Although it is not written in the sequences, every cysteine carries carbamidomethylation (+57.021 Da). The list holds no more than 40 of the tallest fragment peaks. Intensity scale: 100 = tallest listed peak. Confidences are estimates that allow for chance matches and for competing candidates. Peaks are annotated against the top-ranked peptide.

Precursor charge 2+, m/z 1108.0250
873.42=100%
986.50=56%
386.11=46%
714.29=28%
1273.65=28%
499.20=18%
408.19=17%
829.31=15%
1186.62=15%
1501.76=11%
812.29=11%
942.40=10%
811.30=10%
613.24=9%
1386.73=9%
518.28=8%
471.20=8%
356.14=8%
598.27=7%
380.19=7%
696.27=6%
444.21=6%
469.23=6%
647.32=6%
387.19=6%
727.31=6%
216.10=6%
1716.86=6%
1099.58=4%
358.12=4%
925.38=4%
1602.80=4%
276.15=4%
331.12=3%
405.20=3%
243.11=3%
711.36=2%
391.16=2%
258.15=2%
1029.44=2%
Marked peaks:
276.15: y2 +EK
405.20: y3 +E
518.28: y4 +L
647.32: y5 +E
873.42: y7 +PE
986.50: y8 +L
1186.62: y10 +SI
1273.65: y11 +S
1386.73: y12 +L
1501.76: y13 +D
1602.80: y14 +T
1716.86: y15 +N
386.11: b3 +[Gln->pyro-Glu]-QNC
499.20: b4 +I
613.24: b5 +N
714.29: b6 +T
829.31: b7 +D
942.40: b8 +L
1029.44: b9 +S
258.15: y2-H2O
387.19: y3-H2O
696.27: b6-H2O
811.30: b7-H2O
812.29: b7-NH3
925.38: b8-NH3
358.12: a3
471.20: a4
216.10: int NT
331.12: int NTD
356.14: int PEE
444.21: int INTD
469.23: int LPEE
598.27: int PEELE
727.31: int PEELEE
Best candidate: [Gln->pyro-Glu]-QNCINTDLSSILPEELEEK
How sure: confident
Other candidates: nothing close
Modifications: cyclisation to pyroglutamate on the N-terminus
Chemical formula: C93H151N23O37S
Mass error: -0.3 ppm
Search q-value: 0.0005
Protein match: Nop domain-containing protein (nol-58, O45012)
Residues: 213-231

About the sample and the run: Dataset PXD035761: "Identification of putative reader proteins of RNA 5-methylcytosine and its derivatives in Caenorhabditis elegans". Species: Caenorhabditis elegans. Experimental condition: material: whole worm lysate, RNA bait pulldown; time: gravid adult; medium: NGM plates with E. coli HB101. Proteins were proteolysed with trypsin. Tandem mass spectra were obtained on Q Exactive. The peak lists were processed by MaxQuant, which moves fragments of known charge to their 1+ m/z.